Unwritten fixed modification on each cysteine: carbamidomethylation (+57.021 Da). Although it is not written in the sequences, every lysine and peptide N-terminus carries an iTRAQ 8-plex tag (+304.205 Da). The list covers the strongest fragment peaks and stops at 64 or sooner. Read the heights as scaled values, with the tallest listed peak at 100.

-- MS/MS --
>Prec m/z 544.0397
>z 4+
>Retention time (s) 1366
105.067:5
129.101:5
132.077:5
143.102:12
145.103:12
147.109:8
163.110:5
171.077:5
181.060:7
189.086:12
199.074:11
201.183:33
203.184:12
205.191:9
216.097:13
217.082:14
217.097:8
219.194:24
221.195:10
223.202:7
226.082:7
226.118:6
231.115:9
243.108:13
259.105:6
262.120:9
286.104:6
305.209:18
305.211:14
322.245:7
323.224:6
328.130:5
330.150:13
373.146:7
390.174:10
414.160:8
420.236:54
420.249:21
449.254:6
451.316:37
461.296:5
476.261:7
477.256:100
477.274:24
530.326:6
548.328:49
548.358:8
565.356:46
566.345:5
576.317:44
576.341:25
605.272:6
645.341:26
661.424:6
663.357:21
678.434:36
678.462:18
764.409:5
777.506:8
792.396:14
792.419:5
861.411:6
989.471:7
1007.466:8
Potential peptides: {"DGVSESQFNQVLNK": 0.99}
PTMs: only the fixed ones
Theoretical neutral mass: 2172.1636 Da
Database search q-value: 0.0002
Ion assignments:
189.086 → int(SE-CO)
216.097 → int(SQ)
217.082 → int(SE)
243.108 → int(NQ)
262.120 → int(FN)
305.209 → whole tag
390.174 → int(QFN)
420.236 → b1
451.316 → y1
477.256 → b2
548.328 → a3
565.356 → y2
576.317 → b3
645.341 → b4-H2O
663.357 → b4
678.434 → y3
764.409 → a5
777.506 → y4
792.396 → b5
861.411 → b6-H2O
989.471 → b7-H2O

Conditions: The sample under study is from Arachis hypogaea. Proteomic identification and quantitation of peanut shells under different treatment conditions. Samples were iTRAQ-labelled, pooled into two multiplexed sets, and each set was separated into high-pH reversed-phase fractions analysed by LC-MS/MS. Digestion was done with trypsin. Note that the instrument was TripleTOF 5600.